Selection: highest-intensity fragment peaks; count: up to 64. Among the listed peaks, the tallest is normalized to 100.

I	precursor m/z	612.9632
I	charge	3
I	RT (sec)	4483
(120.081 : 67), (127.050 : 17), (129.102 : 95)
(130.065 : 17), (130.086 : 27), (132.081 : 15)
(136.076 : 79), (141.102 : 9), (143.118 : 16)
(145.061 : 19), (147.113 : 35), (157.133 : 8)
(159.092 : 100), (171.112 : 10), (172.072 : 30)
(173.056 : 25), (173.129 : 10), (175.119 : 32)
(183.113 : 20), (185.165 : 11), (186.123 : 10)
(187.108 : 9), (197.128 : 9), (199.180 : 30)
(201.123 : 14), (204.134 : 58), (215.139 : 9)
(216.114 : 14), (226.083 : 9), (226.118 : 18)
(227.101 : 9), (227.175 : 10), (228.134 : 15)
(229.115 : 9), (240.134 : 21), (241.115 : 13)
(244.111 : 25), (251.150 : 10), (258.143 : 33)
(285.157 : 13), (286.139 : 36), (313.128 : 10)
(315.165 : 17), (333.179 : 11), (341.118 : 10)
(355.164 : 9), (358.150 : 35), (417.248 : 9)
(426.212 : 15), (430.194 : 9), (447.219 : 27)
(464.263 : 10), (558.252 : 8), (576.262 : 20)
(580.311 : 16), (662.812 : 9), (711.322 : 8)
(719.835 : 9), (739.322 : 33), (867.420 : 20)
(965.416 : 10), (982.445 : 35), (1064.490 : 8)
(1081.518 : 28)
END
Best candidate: N(+0.98)GLLNGWVDKYENEGK (strong)
Modifications: deamidation on N1 | Molecular formula: C81H121N21O28 | Theoretical neutral mass: 1835.8690 Da | Mass error: -0.7 ppm | Backbone bonds with an ion: 13 of 15 | Observed mass: 1835.868 Da
Ion assignments: y1 147.11; y2 204.13; y3 333.18; y4 447.22; y5 576.26; y6 739.32; y7 867.42; y8 982.45; y9 1081.52; y11²⁺ 662.81; y12²⁺ 719.84; b2 173.06; b3 286.14; y1-H2O 129.10; y1-NH3 130.09; y2-H2O 186.12; y2-NH3 187.11; y3-H2O 315.17; y4-NH3 430.19; y5-H2O 558.25; y8-NH3 965.42; y9-NH3 1064.49; y12-NH3²⁺ 711.32; a2 145.06; a3 258.14; internal GL-CO 143.12; internal GL 171.11; internal NG 172.07; internal LL-CO 199.18; internal LL 227.18; internal LN 228.13; internal LNG 285.16; internal NGW 358.15; Imm-Y 136.08; Imm-W 159.09

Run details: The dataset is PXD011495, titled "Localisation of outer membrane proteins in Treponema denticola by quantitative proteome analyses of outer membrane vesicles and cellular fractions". Sample source (organism): Treponema denticola ATCC 35405. Sample details: strain: ATCC 35405. Enzymatic digestion was performed using trypsin. Spectra from Q Exactive.